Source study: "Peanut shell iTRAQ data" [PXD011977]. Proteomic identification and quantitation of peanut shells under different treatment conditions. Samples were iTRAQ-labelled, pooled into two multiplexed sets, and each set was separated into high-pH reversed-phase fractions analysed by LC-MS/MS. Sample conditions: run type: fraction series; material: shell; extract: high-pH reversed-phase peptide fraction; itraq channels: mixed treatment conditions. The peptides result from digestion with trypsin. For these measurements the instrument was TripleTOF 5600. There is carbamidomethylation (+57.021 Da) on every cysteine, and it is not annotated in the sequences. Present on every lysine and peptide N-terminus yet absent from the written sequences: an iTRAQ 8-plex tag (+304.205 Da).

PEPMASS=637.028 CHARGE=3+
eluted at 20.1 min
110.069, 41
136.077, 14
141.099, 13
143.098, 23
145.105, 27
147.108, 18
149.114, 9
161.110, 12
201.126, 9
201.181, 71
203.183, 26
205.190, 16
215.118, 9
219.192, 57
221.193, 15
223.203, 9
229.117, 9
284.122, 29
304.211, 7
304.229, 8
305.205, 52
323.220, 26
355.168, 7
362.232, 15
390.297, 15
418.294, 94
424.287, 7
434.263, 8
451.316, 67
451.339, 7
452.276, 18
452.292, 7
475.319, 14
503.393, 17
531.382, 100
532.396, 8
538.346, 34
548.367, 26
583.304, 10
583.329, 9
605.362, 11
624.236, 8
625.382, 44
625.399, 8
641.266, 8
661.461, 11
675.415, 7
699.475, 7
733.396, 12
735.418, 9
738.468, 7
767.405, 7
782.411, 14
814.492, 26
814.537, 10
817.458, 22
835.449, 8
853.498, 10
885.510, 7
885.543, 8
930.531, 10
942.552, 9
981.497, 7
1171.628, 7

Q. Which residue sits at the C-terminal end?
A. It is lysine (K).

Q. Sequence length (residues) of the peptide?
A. It has 13 residues.

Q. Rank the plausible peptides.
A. LLPADAGNDLSSK [very high, 99%]

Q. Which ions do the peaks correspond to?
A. int PAD (284.12) | a1+ (390.30) | b1+ (418.29) | y1+ (451.32) | a2+ (503.39) | b2+ (531.38) | y2+ (538.35) | y3+ (625.38) | b4+ (699.48) | y4+ (738.47) | b5+ (814.49) | y5+ (853.50) | b6+ (885.54) | b7+ (942.55) | b9+ (1171.63)